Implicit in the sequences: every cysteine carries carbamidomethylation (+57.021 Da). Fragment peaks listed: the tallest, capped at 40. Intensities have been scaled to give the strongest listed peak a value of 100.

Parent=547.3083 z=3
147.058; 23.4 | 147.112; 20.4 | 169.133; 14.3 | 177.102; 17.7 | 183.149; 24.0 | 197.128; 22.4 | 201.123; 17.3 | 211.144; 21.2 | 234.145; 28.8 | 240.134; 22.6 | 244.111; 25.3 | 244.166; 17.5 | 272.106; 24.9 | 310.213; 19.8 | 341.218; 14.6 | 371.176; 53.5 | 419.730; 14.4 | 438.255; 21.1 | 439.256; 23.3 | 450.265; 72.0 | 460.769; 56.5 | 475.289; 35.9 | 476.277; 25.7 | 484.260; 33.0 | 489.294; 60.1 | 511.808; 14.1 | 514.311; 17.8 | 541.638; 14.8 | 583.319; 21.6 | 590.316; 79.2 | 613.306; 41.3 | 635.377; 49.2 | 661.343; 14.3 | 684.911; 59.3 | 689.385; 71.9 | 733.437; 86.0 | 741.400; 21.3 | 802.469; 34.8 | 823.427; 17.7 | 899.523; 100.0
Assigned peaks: 147.058 a1 | 147.112 y1 | 169.133 int. PV-28 | 183.149 int. PL-28 | 197.128 int. PV | 201.123 int. LS | 211.144 int. PL | 234.145 y2 | 244.111 a2 | 272.106 b2 | 310.213 int. PVL | 371.176 b3 | 419.730 b7^2 | 439.256 int. PVLE | 450.265 y8^2 | 475.289 y4 | 476.277 b8^2 | 484.260 b4 | 489.294 y13^3 | 514.311 y9^2 | 541.638 p-17^3 | 583.319 b10^2 | 590.316 y5 | 613.306 b5 | 635.377 y11^2 | 684.911 y12^2 | 689.385 y6 | 733.437 y13^2 | 741.400 b6 | 802.469 y7 | 899.523 y8
Matches:
1. [Carbamyl]-MPVLEKPLVDQLSK [more likely than not, 80%]

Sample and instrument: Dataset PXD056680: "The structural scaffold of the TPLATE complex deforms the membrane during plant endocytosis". The sample was sourced from Arabidopsis thaliana. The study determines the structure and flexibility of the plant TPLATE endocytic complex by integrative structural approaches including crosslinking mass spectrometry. Protease for the digest: trypsin.